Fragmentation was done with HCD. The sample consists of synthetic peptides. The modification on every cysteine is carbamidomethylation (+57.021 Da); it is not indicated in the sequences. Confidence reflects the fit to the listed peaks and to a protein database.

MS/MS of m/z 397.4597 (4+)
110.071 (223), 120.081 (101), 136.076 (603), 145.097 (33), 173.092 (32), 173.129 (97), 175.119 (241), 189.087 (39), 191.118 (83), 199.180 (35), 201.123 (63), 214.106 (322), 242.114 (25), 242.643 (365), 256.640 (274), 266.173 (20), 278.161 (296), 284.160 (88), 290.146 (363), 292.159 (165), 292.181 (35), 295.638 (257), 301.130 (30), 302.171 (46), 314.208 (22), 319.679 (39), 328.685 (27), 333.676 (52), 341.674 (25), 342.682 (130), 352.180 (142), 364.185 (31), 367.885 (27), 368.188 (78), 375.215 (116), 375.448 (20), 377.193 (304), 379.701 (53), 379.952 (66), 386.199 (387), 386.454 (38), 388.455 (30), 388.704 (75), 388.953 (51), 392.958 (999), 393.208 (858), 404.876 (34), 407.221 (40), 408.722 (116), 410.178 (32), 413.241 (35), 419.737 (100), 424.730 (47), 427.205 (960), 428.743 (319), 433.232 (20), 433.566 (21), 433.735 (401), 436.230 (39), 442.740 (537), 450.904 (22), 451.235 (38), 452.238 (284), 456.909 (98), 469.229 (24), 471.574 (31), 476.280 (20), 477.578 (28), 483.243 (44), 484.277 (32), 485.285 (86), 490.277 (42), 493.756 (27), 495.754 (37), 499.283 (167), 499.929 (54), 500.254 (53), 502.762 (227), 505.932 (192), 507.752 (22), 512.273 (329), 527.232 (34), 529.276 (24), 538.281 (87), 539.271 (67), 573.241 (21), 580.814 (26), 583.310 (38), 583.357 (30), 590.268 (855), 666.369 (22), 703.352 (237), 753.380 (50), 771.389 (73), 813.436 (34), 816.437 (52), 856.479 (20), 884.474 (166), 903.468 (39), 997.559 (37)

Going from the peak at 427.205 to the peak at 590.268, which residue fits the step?
The separation is 163.063, consistent with tyrosine (Y) at residue mass 163.063.

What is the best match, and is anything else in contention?
AFRHATSLIYHDR - almost certain

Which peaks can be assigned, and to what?
392.958 (precursor-H2O(4+)), 427.205 (y3), 393.208 (precursor-NH3(4+)), 590.268 (y4), 136.076 (immonium Y), 442.740 (b8(2+)), 433.735 (b8-H2O(2+)), 386.199 (b7(2+)), 290.146 (y2), 512.273 (b4), 214.106 (y3(2+)), 377.193 (b7-H2O(2+)), 452.238 (y7(2+)), 256.640 (b4(2+)), 295.638 (y4(2+)), 175.119 (y1), 703.352 (y5), 502.762 (y8(2+)), 110.071 (immonium H), 505.932 (y12(3+)), 499.283 (b9(2+)), 884.474 (b8), 292.159 (b5(2+)), 352.180 (y5(2+)), 342.682 (b6(2+)), 408.722 (y6(2+)), 375.215 (b3), 120.081 (immonium F), 456.909 (y11(3+)), 173.129 (internal SL-CO), 284.160 (internal TSL-H2O), 538.281 (y9(2+)), 191.118 (a2), 771.389 (b7), 379.952 (y12(4+) isotope), 201.123 (internal SL), 379.701 (y12(4+)), 816.437 (y6), 333.676 (b6-H2O(2+)), 753.380 (b7-H2O), 302.171 (internal TSL), 490.277 (b9-H2O(2+)), 903.468 (y7), 189.087 (internal TS), 583.310 (b5), 997.559 (b9), 404.876 (y10(3+)), 145.097 (internal AT-CO), 173.092 (internal AT), 484.277 (a4), 410.178 (y3-NH3), 471.574 (b12(3+)), 301.130 (internal YH), 493.756 (y8-H2O(2+)), 580.814 (b10(2+)), 529.276 (y9-H2O(2+)), 314.208 (internal SLI), 433.566 (b11(3+) isotope), 573.241 (y4-NH3), 856.479 (a8), 433.232 (b11(3+))